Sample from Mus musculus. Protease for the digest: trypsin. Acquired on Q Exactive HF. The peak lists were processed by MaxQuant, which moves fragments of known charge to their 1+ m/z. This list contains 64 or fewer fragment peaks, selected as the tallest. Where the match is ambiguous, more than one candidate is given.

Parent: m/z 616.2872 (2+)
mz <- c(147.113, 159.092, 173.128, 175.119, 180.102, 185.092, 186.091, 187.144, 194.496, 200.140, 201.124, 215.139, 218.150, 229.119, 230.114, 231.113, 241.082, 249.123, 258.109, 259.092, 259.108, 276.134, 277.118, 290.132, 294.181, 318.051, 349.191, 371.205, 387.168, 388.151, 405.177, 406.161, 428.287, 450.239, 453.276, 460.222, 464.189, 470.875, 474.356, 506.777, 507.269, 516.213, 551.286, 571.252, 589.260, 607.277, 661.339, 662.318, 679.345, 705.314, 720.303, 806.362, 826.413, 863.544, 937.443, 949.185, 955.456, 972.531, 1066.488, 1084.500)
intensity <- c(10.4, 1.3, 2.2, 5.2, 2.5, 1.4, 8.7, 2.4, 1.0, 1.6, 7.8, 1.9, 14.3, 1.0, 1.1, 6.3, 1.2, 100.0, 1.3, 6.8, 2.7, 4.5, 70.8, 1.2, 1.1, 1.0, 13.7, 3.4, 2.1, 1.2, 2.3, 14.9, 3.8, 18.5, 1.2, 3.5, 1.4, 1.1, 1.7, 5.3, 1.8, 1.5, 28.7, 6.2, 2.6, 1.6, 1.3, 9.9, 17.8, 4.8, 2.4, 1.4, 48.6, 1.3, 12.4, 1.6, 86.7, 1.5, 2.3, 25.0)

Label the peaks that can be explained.
147.113 [y1], 218.150 [y2], 349.191 [y3], 450.239 [y4], 551.286 [y5], 679.345 [y6], 826.413 [y7], 955.456 [y8], 1084.500 [y9], 277.118 [b2], 406.161 [b3], 200.140 [y2-18], 201.124 [y2-17], 661.339 [y6-18], 662.318 [y6-17], 937.443 [y8-18], 1066.488 [y9-18], 259.108 [b2-18], 388.151 [b3-18], 249.123 [a2], 607.277 [prec-18^2+], 230.114 [internal QT], 241.082 [internal EE-18], 259.092 [internal EE], 276.134 [internal FQ], 387.168 [internal EFQ-18], 405.177 [internal EFQ]

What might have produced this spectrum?
1. FEEFQTTMAK	almost certain

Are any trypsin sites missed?
It has none.

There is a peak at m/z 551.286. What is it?
The peak at m/z 551.286 is the ion y5, which here means the last 5 residues (TTMAK), charge 1+.

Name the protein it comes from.
Gamma-taxilin (Txlng, Q8BHN1), residues 361 to 370.